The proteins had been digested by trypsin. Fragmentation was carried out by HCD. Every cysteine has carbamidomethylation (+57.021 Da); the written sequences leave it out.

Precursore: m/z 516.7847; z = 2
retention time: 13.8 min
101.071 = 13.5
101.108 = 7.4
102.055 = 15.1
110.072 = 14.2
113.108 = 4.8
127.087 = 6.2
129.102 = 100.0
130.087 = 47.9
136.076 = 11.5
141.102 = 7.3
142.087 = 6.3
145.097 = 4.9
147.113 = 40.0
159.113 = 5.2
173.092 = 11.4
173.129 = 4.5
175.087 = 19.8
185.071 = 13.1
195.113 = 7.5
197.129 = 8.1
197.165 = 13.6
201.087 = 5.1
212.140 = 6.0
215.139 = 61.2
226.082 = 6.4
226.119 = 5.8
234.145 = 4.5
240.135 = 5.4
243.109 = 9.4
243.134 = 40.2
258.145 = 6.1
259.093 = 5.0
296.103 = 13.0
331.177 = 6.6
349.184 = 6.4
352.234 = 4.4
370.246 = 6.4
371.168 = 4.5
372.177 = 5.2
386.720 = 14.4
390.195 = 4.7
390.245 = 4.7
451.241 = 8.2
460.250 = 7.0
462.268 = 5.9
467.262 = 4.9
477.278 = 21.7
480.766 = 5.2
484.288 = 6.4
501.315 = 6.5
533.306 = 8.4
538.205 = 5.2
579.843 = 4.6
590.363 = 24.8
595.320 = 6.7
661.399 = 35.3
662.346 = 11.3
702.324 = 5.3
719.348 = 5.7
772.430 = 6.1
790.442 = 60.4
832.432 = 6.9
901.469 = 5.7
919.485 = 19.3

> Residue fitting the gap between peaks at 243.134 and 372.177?
The gap amounts to 129.043; the matching residue is glutamate (E) at residue mass 129.043.

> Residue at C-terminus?
The residue is lysine (K).

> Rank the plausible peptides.
#1 LEEALSRSK, highly likely

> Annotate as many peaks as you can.
- K immonium, 101.108
- E immonium, 102.055
- y(1)-H2O, 129.102
- y(1)-NH3, 130.087
- y(1), 147.113
- int. EA-CO, 173.092
- int. EA, 201.087
- a(2), 215.139
- y(2), 234.145
- b(2), 243.134
- int. EE, 259.093
- b(3), 372.177
- y(7)-H2O^2+, 386.720
- y(3), 390.245
- y(8)-H2O^2+, 451.241
- y(8)^2+, 460.250
- y(4), 477.278
- y(5), 590.363
- y(6), 661.399
- y(7)-H2O, 772.430
- y(7), 790.442
- y(8)-H2O, 901.469
- y(8), 919.485

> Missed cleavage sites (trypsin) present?
Cleavage did not occur after R7; the total is 1.

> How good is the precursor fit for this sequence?
m/z (calc) = 516.7878; error = -6.1 ppm.